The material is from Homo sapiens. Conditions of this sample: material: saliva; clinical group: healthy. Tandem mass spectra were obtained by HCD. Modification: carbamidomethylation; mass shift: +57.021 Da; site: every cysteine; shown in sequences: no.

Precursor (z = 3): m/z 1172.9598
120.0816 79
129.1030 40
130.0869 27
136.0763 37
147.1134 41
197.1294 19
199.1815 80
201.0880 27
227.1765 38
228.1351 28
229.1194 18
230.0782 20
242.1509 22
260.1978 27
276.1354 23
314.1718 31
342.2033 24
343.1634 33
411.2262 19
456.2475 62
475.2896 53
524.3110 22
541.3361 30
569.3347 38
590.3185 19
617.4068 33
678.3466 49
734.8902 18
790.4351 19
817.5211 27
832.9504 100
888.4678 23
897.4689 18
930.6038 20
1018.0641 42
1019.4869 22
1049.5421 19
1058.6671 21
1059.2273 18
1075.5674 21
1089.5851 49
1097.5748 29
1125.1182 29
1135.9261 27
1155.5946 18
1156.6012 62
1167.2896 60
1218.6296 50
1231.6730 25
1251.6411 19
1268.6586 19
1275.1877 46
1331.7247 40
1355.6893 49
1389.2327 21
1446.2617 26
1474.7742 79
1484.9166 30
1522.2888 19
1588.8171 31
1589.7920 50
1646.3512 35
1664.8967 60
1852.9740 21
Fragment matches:
y1 147.1134
y2 260.1978
y4 475.2896
y5 590.3185
y7 790.4351
y10 1089.5851
y11 1218.6296
y12 1355.6893
y12++ 678.3466
y13++ 734.8902
y15 1664.8967
y15++ 832.9504
y16++ 897.4689
y18++ 1018.0641
y19++ 1075.5674
y20++ 1125.1182
y22++ 1231.6730
y23++ 1275.1877
y24++ 1331.7247
y25++ 1389.2327
y26++ 1446.2617
y27++ 1474.7742
y29+++ 1059.2273
y30+++ 1097.5748
b2 227.1765
b3 342.2033
b4 456.2475
b5 569.3347
b12 1268.6586
b17 1852.9740
y1-H2O 129.1030
y1-NH3 130.0869
y16-H2O++ 888.4678
a2 199.1815
a5 541.3361
p-NH3+++ 1167.2896
internal PV 197.1294
internal NL 228.1351
internal LD 229.1194
internal DN 230.0782
internal VVD 314.1718
internal LDN 343.1634
Assignment: LLDNLGNDLSNVVDKLEPVLHEGLETVDNTLK [0.99]
Chemical formula: C153H254N40O54
Monoisotopic mass: 3515.8359 Da
Error: +6.2 ppm
Share of listed intensity explained: 70%
Bonds covered: 23 of 31
Species: Homo sapiens
Measured neutral mass: 3515.858 Da